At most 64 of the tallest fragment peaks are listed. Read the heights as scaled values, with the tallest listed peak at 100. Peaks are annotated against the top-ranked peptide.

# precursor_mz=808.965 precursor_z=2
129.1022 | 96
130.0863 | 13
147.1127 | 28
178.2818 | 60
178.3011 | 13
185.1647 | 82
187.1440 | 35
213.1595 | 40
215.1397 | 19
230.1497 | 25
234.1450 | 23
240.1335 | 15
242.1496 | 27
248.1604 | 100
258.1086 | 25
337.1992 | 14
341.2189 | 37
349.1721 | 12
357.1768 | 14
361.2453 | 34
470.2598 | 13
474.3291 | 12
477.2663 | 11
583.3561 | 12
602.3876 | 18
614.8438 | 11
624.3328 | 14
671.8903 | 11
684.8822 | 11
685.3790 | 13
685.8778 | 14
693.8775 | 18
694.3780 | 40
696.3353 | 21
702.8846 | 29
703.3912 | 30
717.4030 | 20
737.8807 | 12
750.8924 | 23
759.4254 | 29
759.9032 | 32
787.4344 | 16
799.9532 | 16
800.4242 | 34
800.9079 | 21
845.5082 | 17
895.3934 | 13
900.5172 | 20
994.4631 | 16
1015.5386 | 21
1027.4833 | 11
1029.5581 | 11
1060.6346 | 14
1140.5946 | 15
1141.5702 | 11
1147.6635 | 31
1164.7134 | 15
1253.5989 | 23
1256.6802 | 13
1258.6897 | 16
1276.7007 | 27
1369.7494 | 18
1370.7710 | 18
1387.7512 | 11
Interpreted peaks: 129.1022 y1-H2O; 130.0863 y1-NH3; 147.1127 y1; 185.1647 a2; 187.1440 int. IT-CO; 213.1595 b2; 215.1397 int. IT; 230.1497 y2-H2O; 242.1496 int. LQ; 248.1604 y2; 258.1086 int. QE; 341.2189 b3; 357.1768 int. DQL; 361.2453 y3; 470.2598 b4; 474.3291 y4; 602.3876 y5; 685.3790 b12 2+; 685.8778 b12 2+ isotope; 693.8775 y12-H2O 2+; 694.3780 y12-NH3 2+; 702.8846 y12 2+; 703.3912 y12 2+ isotope; 717.4030 y6; 759.4254 y13 2+; 799.9532 precursor-H2O 2+; 845.5082 y7; 900.5172 b8; 1015.5386 b9; 1060.6346 y9; 1147.6635 y10; 1256.6802 b11; 1258.6897 y11-H2O; 1276.7007 y11; 1369.7494 b12; 1387.7512 y12-NH3
Peptide call: VLQESSKKDQLITK (prob. 99%)
Chemical formula: C70H125N19O24
Theoretical neutral mass: 1615.9145 Da
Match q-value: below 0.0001
Measured neutral mass: 1615.915 Da
Stretches of unproven order: S6-K7

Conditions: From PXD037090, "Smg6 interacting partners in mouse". The material is from Mus musculus. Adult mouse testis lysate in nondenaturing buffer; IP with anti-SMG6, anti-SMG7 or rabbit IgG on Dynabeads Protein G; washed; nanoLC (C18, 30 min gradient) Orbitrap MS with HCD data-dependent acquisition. Sample details: material: chromatoid body from testis; genotype: control (Smg6 floxed, Ngn3-Cre negative); extract: DDX4 immunoprecipitation (chromatoid body isolation). The protein sample was treated with trypsin for digestion. Acquisition details: instrument LTQ Orbitrap Elite, fragmentation HCD.